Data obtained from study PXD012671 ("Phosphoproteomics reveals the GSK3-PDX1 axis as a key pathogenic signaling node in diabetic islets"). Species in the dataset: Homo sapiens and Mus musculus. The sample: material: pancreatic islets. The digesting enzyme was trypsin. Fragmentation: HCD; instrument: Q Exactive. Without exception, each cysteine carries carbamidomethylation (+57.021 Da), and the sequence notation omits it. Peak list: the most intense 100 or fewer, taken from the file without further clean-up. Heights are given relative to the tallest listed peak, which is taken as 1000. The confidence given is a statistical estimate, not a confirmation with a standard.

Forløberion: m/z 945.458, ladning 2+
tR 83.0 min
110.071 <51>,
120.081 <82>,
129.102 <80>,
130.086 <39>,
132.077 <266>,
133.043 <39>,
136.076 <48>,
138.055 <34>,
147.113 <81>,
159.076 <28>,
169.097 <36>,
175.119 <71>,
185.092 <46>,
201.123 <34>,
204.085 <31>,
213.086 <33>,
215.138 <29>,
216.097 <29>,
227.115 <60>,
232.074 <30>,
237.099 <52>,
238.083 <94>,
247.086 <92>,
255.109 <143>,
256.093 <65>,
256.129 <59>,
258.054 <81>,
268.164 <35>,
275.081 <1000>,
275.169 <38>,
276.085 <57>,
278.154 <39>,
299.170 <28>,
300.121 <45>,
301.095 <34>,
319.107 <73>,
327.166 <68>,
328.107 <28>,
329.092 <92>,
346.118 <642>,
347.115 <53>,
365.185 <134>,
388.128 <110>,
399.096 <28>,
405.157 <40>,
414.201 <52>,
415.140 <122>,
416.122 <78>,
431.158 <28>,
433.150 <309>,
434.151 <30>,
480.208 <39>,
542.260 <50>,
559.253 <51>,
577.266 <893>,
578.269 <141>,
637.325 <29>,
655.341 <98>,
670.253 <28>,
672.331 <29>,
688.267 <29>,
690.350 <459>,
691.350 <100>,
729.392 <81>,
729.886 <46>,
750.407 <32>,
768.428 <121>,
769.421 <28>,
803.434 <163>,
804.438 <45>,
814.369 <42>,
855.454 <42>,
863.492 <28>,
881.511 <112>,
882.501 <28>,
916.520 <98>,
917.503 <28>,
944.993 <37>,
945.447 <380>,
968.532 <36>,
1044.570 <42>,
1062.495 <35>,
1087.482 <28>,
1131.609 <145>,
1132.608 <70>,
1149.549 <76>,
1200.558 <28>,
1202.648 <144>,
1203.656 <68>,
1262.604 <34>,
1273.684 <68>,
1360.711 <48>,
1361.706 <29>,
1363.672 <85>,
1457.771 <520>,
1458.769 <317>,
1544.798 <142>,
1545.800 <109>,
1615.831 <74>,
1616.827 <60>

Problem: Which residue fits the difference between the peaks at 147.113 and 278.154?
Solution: That is a gap of 131.041, so it matches methionine (M) (residue mass 131.040).

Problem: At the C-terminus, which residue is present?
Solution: The residue is lysine (K).

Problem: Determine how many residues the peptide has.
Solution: It has 18 residues.

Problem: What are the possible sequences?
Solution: NCASPSAASQLILPDSMK
ID confidence: confident

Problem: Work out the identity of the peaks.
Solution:
275.081 → b2
577.266 → y5
346.118 → b3
1457.771 → y14
690.350 → y6
1458.769 → y14 isotope
433.150 → b4
803.434 → y7
1131.609 → y10
1202.648 → y11
1544.798 → y15
578.269 → y5 isotope
365.185 → y3
415.140 → b4-H2O
1545.800 → y15 isotope
691.350 → y6 isotope
916.520 → y8
329.092 → b3-NH3
247.086 → a2
258.054 → b2-NH3
729.392 → y14^2
147.113 → y1
129.102 → y1-H2O
416.122 → b4-NH3
1615.831 → y16
319.107 → int. CAS
1132.608 → y10 isotope
1203.656 → y11 isotope
1273.684 → y12
327.166 → int. PSAA
1616.827 → y16 isotope
256.129 → int. ASP
276.085 → b2 isotope
414.201 → int. PSAAS
559.253 → y5-H2O
542.260 → int. PSAASQ
1360.711 → y13
185.092 → int. SP
804.438 → y7 isotope
300.121 → int. PDS
1044.570 → y9
405.157 → a4
480.208 → y4
130.086 → y1-NH3
133.043 → immonium C(cam)
278.154 → y2
301.095 → int. CAS-H2O
213.086 → int. PD
232.074 → int. CA
434.151 → b4 isotope
688.267 → b7
1361.706 → y13 isotope
216.097 → int. SQ
328.107 → b3-H2O
431.158 → int. PDSM
1087.482 → b11
159.076 → int. AS
1200.558 → b12